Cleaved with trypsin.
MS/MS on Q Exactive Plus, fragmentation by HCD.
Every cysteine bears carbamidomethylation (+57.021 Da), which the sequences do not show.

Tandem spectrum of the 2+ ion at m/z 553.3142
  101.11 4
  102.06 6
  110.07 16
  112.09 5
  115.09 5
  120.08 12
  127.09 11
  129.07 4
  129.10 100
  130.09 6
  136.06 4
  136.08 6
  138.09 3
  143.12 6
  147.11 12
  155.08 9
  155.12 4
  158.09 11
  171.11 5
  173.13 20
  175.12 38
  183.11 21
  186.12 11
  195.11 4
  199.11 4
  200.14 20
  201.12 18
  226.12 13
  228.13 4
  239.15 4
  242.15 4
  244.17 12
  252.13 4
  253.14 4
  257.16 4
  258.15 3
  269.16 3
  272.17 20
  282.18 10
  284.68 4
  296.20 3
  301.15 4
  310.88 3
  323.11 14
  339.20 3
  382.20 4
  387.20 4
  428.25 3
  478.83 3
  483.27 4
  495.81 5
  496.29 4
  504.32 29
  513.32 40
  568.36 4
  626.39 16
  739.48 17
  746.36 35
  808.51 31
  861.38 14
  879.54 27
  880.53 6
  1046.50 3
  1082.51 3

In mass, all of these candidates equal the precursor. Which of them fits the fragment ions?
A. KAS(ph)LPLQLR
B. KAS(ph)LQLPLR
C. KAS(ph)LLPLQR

KAS(ph)LLPLQR, labeled C. Compare the matched b and y ions: 4 for A, 4 for B and 6 for C.

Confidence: 90%
Explained peaks:
| m/z | ion |
|---|---|
| 175.12 | y1 |
| 513.32 | y4 |
| 257.16 | y4²⁺ |
| 626.39 | y5 |
| 739.48 | y6 |
| 200.14 | b2 |
| 158.09 | y1-NH3 |
| 496.29 | y4-NH3 |
| 808.51 | y7-H3PO4 |
| 879.54 | y8-H3PO4 |
| 183.11 | b2-NH3 |
| 269.16 | b3-H3PO4 |
| 101.11 | a1 |
| 504.32 | prec-H3PO4²⁺ |
| 339.20 | PLQ internal |
| 112.09 | imm R-NH3 |